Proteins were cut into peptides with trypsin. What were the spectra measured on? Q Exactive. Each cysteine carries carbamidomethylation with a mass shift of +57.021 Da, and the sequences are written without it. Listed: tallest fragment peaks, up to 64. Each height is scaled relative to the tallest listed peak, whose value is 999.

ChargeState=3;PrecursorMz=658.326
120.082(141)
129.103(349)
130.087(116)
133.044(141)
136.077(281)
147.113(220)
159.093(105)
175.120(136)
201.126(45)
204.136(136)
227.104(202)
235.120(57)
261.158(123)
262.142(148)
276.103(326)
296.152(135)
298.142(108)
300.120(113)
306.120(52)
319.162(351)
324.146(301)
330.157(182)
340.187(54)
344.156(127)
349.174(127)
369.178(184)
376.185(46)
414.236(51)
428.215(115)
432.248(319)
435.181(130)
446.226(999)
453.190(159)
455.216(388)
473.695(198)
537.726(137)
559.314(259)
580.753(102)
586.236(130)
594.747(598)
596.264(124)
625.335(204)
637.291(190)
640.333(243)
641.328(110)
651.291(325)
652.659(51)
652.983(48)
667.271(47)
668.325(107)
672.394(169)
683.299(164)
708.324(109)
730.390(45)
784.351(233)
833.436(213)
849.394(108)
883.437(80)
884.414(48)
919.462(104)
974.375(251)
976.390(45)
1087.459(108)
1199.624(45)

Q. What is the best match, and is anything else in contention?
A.
#1 HWEPHSGDQNIILPSDK - confident

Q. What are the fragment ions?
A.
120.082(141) unknown
129.103(349) y1-H2O
130.087(116) y1-NH3
133.044(141) unknown
136.077(281) unknown
147.113(220) y1
159.093(105) immonium W
175.120(136) unknown
201.126(45) unknown
204.136(136) unknown
227.104(202) internal-EP
235.120(57) internal-PH
261.158(123) unknown
262.142(148) y2
276.103(326) unknown
296.152(135) a2
298.142(108) unknown
300.120(113) internal-PSD
306.120(52) unknown
319.162(351) unknown
324.146(301) b2
330.157(182) unknown
340.187(54) unknown
344.156(127) b5++
349.174(127) y3
369.178(184) unknown
376.185(46) unknown
414.236(51) unknown
428.215(115) y4-H2O
432.248(319) unknown
435.181(130) b3-H2O
446.226(999) y4
453.190(159) b3
455.216(388) unknown
473.695(198) b8++
537.726(137) b9++
559.314(259) y5
580.753(102) unknown
586.236(130) b10-NH3++
594.747(598) b10++
596.264(124) unknown
625.335(204) unknown
637.291(190) unknown
640.333(243) unknown
641.328(110) unknown
651.291(325) b11++
652.659(51) precursor-NH3+++
652.983(48) unknown
667.271(47) unknown
668.325(107) unknown
672.394(169) y6
683.299(164) unknown
708.324(109) unknown
730.390(45) unknown
784.351(233) unknown
833.436(213) unknown
849.394(108) unknown
883.437(80) unknown
884.414(48) unknown
919.462(104) unknown
974.375(251) unknown
976.390(45) unknown
1087.459(108) unknown
1199.624(45) y11

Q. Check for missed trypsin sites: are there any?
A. No, none.

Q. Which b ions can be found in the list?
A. b2, b3, b5, b8, b9, b10 and b11.

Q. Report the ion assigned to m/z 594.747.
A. Peak m/z 594.747 -> b10++: the first 10 residues (HWEPHSGDQN), charge 2+.

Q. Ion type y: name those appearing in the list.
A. y1, y2, y3, y4, y5, y6 and y11.